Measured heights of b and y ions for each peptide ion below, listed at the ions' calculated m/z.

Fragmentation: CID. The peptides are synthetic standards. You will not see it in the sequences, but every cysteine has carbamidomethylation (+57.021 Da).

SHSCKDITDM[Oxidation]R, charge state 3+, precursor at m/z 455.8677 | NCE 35
225.098 [345] b2
269.618 [24] y4²⁺
300.632 [12] b5²⁺
312.130 [48] b3
322.154 [678] y2
326.160 [12] y5²⁺
358.145 [190] b6²⁺
383.674 [24] y6²⁺
414.687 [202] b7²⁺
437.181 [71] y3
447.721 [59] y7²⁺
472.161 [36] b4
522.724 [999] b9²⁺
527.736 [95] y8²⁺
538.229 [285] y4
571.252 [904] y9²⁺
600.256 [59] b5
651.313 [83] y5
715.283 [24] b6
766.340 [59] y6

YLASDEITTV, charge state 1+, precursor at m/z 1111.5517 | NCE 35
348.192 [32] b3
433.266 [11] y4
435.224 [21] b4
550.251 [138] b5
562.308 [53] y5
677.335 [32] y6
679.293 [340] b6
764.367 [308] y7
792.377 [999] b7
835.404 [106] y8
893.425 [510] b8
948.488 [42] y9
994.473 [680] b9

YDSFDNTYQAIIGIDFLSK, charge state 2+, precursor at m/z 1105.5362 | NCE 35
347.229 [20] y3
494.297 [100] y4
609.324 [380] y5
628.225 [50] b5
722.408 [60] y6
742.268 [30] b6
779.430 [999] y7
843.316 [50] b7
892.514 [769] y8
922.975 [20] y16²⁺
966.491 [50] y17²⁺
1005.598 [340] y9
1006.379 [240] b8
1024.005 [30] y18²⁺
1076.635 [320] y10
1134.438 [50] b9
1204.694 [280] y11
1205.475 [280] b10
1318.559 [190] b11
1367.757 [250] y12
1431.643 [240] b12
1468.805 [100] y13
1488.664 [30] b13
1582.848 [90] y14
1601.748 [130] b14
1697.875 [60] y15
1716.775 [30] b15
1863.844 [10] b16
1976.928 [20] b17

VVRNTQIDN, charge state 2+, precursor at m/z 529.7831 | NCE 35
199.144 [50] b2
248.088 [500] y2
349.701 [60] b6²⁺
355.245 [130] b3
361.172 [300] y3
406.243 [100] b7²⁺
430.715 [30] y7²⁺
463.756 [839] b8²⁺
469.288 [50] b4
480.249 [20] y8²⁺
489.230 [90] y4
570.336 [110] b5
590.278 [20] y5
698.394 [629] b6
704.321 [80] y6
811.478 [999] b7
860.422 [160] y7
926.505 [430] b8